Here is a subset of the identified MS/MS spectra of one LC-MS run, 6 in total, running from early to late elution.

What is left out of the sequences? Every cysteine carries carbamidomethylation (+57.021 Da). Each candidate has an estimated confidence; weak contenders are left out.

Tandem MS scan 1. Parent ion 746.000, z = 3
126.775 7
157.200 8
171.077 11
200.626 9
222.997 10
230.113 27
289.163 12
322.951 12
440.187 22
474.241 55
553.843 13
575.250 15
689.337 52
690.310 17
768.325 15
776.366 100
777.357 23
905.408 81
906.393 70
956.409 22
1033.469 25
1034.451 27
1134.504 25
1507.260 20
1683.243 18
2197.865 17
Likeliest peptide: SSHQTGSTSTQTQESTNGQNR
Match confidence: fairly confident, 90%
Lower-ranked matches: none
Molecular formula: C84H138N32O40 | Backbone bonds with an ion: 8 of 20
Explained peaks: int(QT) (230.113), y(2) (289.163), b(4) (440.187), y(4) (474.241), y(6) (689.337), b(8)-H2O (768.325), y(7) (776.366), y(8) (905.408), b(10)-H2O (956.409), y(9) (1033.469), y(10) (1134.504)

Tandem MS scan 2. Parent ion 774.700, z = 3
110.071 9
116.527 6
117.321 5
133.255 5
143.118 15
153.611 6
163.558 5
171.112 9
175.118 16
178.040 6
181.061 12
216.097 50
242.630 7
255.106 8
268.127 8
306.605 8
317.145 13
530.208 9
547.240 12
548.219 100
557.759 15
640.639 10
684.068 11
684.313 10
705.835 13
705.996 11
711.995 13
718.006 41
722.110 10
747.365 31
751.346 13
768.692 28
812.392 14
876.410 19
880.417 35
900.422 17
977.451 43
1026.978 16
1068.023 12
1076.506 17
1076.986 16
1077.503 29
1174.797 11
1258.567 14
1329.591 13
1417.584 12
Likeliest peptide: AVTGGHTQIQAGSHTETVEQDR
Match confidence: fairly confident, 90%
Lower-ranked matches: none
Molecular formula: C94H152N32O37 | Backbone bonds with an ion: 10 of 21
Explained peaks: Imm-H (110.071), a(2) (143.118), b(2) (171.112), y(1) (175.118), int(TGG) (216.097), y(4) (547.240), y(9)++ (557.759), y(20)+++ (718.006), y(6) (747.365), precursor-H2O+++ (768.692), y(7) (876.410), y(16)++ (900.422), y(8) (977.451), y(20)++ (1076.506), y(11) (1258.567), y(12) (1329.591)

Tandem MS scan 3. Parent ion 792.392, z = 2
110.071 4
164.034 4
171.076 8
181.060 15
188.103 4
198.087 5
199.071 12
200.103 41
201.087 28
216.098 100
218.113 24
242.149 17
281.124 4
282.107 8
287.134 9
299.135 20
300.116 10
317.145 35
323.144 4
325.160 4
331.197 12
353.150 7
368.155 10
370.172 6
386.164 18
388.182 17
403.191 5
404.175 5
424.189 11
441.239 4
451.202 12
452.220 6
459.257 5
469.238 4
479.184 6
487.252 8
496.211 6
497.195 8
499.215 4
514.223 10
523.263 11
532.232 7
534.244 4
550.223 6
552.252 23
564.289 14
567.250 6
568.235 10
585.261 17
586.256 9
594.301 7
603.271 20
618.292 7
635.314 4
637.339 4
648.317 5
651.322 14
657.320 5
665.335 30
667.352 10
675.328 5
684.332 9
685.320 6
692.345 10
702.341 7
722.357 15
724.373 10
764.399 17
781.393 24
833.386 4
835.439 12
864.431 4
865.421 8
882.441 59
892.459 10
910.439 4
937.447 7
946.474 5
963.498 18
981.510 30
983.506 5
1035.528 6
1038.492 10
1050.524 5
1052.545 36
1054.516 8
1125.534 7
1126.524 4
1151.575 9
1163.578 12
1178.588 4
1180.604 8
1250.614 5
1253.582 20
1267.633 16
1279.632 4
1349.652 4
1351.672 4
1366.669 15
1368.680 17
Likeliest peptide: SQTSQAVTGGHAQIQA
Match confidence: confident, 99%
Lower-ranked matches: none
Molecular formula: C64H106N22O25 | Backbone bonds with an ion: 12 of 15
Explained peaks: Imm-H (110.071), a(2) (188.103), b(2)-H2O (198.087), b(2)-NH3 (199.071), y(2)-H2O (200.103), y(2)-NH3 (201.087), b(2) (216.098), y(2) (218.113), int(QI) (242.149), int(SQA) (287.134), b(3)-H2O (299.135), b(3)-NH3 (300.116), b(3) (317.145), int(GGHA) (323.144), y(3) (331.197), b(4)-H2O (386.164), int(TSQA) (388.182), b(4) (404.175), y(4) (459.257), b(5)-H2O (514.223), b(5) (532.232), b(6)-H2O (585.261), b(6) (603.271), b(13)-H2O++ (618.292), y(6) (667.352), b(14)-NH3++ (675.328), b(7)-H2O (684.332), b(7)-NH3 (685.320), b(7) (702.341), y(7) (724.373), y(8) (781.393), y(9)-H2O (864.431), y(9)-NH3 (865.421), y(9) (882.441), y(10)-H2O (963.498), y(10) (981.510), y(11)-NH3 (1035.528), y(11) (1052.545), b(12) (1125.534), y(12)-NH3 (1163.578), y(12) (1180.604), y(13)-NH3 (1250.614), b(13) (1253.582), y(13) (1267.633), b(14)-NH3 (1349.652), b(14) (1366.669), y(14) (1368.680)

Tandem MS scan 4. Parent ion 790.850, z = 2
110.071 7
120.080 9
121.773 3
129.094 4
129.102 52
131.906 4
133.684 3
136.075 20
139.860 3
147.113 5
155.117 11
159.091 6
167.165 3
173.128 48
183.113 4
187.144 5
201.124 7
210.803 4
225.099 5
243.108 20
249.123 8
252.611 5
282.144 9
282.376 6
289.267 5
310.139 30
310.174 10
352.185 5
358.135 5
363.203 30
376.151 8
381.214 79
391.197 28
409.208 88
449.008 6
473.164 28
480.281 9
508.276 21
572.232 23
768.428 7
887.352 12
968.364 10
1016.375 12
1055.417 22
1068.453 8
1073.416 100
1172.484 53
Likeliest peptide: (pyro)-QPTVVGEEWVDDHS
Match confidence: confident, 99%
Lower-ranked matches: none
Molecular formula: C69H97N17O26 | Backbone bonds with an ion: 8 of 13
Explained peaks: Imm-H (110.071), Imm-W (159.091), int(TV-CO) (173.128), int(TV-H2O) (183.113), int(TV) (201.124), y(2)-H2O (225.099), y(2) (243.108), a(3) (282.144), b(3) (310.139), y(3) (358.135), a(4) (381.214), b(4)-H2O (391.197), b(4) (409.208), y(4) (473.164), a(5) (480.281), b(5) (508.276), y(5) (572.232), y(7) (887.352), y(9) (1073.416), y(10) (1172.484)

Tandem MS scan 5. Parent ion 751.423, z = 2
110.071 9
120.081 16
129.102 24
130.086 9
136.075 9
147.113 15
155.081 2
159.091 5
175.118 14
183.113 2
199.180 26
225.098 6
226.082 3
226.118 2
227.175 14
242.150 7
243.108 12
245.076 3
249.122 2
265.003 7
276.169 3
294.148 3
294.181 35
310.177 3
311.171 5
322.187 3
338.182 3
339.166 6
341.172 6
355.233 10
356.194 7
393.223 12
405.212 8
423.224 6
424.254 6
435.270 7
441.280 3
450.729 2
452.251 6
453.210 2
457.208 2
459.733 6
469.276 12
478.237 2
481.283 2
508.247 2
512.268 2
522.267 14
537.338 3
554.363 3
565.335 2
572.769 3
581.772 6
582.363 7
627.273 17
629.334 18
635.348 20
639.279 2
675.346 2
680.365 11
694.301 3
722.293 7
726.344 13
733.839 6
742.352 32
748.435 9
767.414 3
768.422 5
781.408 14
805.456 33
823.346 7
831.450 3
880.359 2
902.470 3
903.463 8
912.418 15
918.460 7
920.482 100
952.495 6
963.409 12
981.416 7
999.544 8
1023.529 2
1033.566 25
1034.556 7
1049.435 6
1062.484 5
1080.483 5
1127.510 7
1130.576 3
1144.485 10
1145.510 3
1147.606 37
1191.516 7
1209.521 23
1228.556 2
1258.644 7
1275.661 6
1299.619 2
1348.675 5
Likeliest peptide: LLQNIN(deam)GIIEAFR
Match confidence: confident, 99%
Lower-ranked matches: none
Molecular formula: C68H112N18O20 | Backbone bonds with an ion: 11 of 12
Explained peaks: Imm-F (120.081), y(1) (175.118), a(2) (199.180), b(2) (227.175), int(LQ) (242.150), int(QN) (243.108), y(2) (322.187), b(3) (355.233), int(LQN) (356.194), y(3) (393.223), a(4) (441.280), b(4)-NH3 (452.251), b(4) (469.276), y(4) (522.267), a(5) (554.363), b(5)-NH3 (565.335), b(5) (582.363), y(11)-H2O++ (629.334), y(5) (635.348), b(6)-NH3 (680.365), y(6) (748.435), y(7) (805.456), y(8)-H2O (902.470), y(8)-NH3 (903.463), y(8) (920.482), y(9) (1033.566), y(10)-NH3 (1130.576), y(10) (1147.606), y(11)-NH3 (1258.644), y(11) (1275.661)

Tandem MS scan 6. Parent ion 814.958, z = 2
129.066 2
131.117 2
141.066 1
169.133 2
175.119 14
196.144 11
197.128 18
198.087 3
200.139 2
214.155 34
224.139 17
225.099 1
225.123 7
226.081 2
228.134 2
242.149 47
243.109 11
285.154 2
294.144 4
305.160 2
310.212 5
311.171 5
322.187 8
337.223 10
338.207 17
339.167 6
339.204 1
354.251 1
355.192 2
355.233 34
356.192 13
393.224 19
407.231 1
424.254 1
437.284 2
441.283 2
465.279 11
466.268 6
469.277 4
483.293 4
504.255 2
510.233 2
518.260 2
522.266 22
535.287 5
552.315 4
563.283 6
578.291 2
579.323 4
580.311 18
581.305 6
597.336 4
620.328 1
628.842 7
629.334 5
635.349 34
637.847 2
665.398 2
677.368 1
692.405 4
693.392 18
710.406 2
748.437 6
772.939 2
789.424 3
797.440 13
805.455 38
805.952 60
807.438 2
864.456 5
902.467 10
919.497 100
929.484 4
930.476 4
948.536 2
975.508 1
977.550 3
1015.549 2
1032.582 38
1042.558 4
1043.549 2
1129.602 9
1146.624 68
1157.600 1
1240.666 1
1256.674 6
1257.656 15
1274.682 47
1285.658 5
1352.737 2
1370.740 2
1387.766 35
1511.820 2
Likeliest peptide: QLLQNINGIIEAFR
Match confidence: confident, 99%
Lower-ranked matches: none
Molecular formula: C73H121N21O21 | Backbone bonds with an ion: 12 of 13
Explained peaks: y(1) (175.119), int(NI-CO) (200.139), a(2) (214.155), b(2)-H2O (224.139), b(2)-NH3 (225.123), int(NI) (228.134), b(2) (242.149), int(QN) (243.109), int(ING) (285.154), y(2)-NH3 (305.160), y(2) (322.187), b(3)-H2O (337.223), b(3)-NH3 (338.207), b(3) (355.233), int(LQN) (356.192), y(3) (393.224), b(4)-H2O (465.279), b(4)-NH3 (466.268), int(LLQN) (469.277), b(4) (483.293), y(4)-H2O (504.255), y(4) (522.266), b(5)-H2O (579.323), b(5)-NH3 (580.311), b(5) (597.336), y(11)-H2O++ (628.842), y(11)-NH3++ (629.334), y(5) (635.349), y(11)++ (637.847), b(6)-H2O (692.405), b(6)-NH3 (693.392), y(6) (748.437), y(7) (805.455), precursor-H2O++ (805.952), b(7)-NH3 (807.438), b(8)-NH3 (864.456), y(8)-NH3 (902.467), y(8) (919.497), y(9)-NH3 (1015.549), y(9) (1032.582), y(10)-NH3 (1129.602), y(10) (1146.624), y(11)-H2O (1256.674), y(11)-NH3 (1257.656), y(11) (1274.682), y(12)-NH3 (1370.740), y(12) (1387.766)

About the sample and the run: Sample origin: Homo sapiens. Fragmentation type: HCD.